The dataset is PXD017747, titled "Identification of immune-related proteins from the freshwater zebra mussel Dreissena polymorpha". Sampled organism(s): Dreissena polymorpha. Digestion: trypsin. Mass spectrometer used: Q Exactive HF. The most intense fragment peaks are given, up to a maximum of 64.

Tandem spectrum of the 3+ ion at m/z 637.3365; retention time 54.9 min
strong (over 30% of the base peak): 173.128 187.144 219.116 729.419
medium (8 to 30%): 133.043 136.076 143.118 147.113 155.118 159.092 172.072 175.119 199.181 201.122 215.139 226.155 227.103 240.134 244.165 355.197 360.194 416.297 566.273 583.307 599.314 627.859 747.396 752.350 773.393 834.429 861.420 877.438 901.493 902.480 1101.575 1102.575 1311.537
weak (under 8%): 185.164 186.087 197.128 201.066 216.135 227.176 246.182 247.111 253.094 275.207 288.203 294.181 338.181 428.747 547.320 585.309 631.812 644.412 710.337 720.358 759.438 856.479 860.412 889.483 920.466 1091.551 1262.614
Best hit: TVSKVEEFLSNEAK[Carbamyl]GTK - 35%
What each peak is: y1 at 147.11, y5 at 547.32, y8 at 877.44, b2 at 201.12, b7 at 773.39, b8 at 920.47, y8-NH3 at 860.41, b10-H2O at 1102.58, a2 at 173.13